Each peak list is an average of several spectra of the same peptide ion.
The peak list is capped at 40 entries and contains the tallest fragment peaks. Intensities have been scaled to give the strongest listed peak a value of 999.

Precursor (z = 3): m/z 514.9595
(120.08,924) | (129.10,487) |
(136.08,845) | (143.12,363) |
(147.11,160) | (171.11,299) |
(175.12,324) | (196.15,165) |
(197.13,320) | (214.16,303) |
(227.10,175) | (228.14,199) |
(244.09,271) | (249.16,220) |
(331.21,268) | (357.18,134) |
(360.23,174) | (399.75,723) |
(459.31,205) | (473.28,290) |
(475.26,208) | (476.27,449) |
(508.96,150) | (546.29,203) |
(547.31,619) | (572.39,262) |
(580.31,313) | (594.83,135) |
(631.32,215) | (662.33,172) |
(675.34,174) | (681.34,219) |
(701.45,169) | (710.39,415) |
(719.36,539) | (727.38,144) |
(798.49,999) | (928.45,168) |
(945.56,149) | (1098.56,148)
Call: QLLNEFPELKGVR
Est. probability: 99%
Other candidates: n/a
Share of listed intensity explained: 47%; Cleavages seen: 7 of 12; Source protein: Fe/S biogenesis protein NfuA (nfuA, P63020); Position in protein: 166-178
Fragment annotation:
120.08 → imm. F
175.12 → y1
214.16 → a2
227.10 → int PE
228.14 → int LN
244.09 → int NE
331.21 → y3
357.18 → int LNE
399.75 → y7++
459.31 → y4
473.28 → y8++
508.96 → p-H2O+++
572.39 → y5
580.31 → b5-H2O
594.83 → y10++
727.38 → b6-H2O
798.49 → y7
945.56 → y8

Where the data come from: Sample source (organism): Escherichia coli. Fragmentation by HCD.